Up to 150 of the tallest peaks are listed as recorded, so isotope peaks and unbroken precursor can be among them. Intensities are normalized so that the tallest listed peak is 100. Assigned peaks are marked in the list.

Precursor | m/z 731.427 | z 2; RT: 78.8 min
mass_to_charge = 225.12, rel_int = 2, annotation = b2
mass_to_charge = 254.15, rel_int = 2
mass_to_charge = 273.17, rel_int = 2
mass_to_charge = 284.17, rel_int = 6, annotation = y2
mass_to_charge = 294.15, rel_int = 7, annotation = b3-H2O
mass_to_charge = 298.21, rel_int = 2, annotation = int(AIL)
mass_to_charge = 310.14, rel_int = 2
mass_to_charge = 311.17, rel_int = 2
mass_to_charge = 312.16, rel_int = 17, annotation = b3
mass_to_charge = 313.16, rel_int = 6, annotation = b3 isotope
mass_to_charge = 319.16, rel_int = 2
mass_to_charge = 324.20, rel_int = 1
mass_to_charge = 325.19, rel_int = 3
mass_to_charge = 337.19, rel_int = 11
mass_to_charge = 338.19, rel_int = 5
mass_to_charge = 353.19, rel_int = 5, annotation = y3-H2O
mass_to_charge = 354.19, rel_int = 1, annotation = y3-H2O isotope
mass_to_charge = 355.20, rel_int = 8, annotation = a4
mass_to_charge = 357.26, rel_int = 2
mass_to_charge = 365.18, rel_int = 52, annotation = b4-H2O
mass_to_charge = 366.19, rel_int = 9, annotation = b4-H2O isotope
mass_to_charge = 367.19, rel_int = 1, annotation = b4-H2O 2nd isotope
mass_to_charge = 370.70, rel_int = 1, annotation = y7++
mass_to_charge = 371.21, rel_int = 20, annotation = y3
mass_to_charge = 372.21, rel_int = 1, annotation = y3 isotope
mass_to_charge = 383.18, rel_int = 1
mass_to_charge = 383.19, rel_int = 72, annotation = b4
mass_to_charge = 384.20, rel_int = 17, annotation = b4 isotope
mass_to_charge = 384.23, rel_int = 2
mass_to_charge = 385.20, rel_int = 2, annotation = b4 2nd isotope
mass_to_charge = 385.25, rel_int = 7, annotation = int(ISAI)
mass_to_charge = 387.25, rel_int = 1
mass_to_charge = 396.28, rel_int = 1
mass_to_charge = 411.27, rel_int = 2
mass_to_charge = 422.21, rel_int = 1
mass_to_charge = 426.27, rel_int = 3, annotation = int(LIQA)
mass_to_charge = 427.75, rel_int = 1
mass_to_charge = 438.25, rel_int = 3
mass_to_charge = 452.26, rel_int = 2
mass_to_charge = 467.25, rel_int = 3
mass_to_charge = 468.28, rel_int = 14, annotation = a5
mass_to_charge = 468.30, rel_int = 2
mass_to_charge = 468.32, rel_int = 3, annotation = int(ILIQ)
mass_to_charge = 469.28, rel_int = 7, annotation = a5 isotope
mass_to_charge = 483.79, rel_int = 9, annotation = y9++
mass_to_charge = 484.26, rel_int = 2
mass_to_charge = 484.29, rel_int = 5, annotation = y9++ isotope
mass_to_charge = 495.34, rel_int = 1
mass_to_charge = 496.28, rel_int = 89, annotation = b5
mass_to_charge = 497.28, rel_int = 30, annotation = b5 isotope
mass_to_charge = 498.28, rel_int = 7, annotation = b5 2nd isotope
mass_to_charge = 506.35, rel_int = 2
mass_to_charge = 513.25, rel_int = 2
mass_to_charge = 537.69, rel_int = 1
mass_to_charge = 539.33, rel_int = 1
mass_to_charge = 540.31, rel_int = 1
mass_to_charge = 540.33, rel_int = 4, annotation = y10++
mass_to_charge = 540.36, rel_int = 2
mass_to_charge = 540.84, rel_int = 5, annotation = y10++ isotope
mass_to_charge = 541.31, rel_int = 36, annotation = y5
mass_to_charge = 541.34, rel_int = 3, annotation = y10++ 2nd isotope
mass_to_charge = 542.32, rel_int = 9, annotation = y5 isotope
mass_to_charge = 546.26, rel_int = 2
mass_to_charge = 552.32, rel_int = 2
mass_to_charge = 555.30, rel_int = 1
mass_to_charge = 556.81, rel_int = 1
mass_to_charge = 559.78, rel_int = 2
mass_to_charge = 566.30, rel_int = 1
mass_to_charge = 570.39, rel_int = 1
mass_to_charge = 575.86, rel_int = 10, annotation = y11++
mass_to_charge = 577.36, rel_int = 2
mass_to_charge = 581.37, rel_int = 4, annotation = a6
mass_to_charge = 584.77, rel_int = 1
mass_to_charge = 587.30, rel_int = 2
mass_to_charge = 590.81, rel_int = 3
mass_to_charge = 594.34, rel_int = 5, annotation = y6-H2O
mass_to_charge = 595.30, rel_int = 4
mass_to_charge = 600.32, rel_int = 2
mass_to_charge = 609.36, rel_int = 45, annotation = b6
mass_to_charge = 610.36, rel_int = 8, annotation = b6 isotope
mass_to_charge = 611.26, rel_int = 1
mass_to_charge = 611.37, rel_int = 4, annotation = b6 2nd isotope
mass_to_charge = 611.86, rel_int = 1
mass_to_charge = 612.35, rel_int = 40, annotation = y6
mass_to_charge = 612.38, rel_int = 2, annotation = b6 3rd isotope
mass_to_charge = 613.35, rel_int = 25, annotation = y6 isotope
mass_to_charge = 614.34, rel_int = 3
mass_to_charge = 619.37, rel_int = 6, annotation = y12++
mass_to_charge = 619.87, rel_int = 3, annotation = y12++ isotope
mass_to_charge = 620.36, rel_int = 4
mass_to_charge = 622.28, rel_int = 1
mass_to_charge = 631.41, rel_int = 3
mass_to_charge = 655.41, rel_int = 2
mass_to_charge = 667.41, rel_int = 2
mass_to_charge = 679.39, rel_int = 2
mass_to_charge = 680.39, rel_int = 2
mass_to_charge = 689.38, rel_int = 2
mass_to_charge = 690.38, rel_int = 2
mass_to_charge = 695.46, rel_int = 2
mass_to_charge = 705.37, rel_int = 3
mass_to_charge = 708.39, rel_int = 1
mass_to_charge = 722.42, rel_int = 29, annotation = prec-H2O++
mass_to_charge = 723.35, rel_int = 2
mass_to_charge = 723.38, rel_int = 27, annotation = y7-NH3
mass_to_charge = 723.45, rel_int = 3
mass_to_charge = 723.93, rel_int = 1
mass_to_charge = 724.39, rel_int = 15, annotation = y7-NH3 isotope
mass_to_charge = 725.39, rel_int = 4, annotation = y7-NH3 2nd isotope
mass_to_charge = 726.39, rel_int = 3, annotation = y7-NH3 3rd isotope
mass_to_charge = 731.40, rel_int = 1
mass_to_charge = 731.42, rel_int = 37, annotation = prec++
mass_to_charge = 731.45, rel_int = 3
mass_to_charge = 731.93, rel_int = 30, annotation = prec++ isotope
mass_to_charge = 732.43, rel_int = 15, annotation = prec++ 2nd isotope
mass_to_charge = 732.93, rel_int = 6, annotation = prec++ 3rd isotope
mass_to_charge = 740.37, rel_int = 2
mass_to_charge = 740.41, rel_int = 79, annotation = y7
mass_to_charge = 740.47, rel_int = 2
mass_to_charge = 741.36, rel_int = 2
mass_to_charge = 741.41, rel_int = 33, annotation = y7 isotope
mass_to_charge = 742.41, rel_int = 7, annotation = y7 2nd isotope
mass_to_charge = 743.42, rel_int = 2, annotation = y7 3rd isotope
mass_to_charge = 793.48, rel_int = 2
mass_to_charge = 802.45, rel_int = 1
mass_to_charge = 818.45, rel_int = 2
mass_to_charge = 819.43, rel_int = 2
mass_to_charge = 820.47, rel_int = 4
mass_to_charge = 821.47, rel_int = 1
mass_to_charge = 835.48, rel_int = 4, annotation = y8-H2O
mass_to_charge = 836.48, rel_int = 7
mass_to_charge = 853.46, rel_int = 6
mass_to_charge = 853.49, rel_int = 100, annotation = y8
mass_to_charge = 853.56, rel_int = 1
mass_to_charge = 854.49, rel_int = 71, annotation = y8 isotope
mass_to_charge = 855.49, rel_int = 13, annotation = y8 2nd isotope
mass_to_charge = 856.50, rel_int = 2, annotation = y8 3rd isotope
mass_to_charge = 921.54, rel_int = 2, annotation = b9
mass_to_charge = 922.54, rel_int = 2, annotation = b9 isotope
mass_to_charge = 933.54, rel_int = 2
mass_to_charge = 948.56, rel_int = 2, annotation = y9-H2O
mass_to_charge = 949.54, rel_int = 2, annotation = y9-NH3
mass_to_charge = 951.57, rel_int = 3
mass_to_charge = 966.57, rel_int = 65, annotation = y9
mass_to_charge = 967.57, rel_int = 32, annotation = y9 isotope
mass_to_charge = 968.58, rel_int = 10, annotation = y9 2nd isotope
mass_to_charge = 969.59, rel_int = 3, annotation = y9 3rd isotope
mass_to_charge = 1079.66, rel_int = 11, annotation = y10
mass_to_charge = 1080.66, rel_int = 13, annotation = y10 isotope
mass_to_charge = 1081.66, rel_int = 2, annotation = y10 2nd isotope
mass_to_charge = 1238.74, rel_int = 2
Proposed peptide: (pyro)-QISAILIQAGISHK, probability 0.99
Theoretical neutral mass: 1460.8351 Da | Bond coverage: 10 of 13 | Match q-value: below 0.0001 | Precursor neutral mass: 1460.839 Da | Order not fixed by the main ion series: Q1-I2, G10-I11, H13-K14

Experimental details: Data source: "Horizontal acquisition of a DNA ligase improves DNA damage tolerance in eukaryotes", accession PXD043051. Sample source (organism): Adineta vaga. Recorded for this sample: material: whole animal soluble protein extract. Cleavage enzyme: trypsin. The instrument was timsTOF Pro.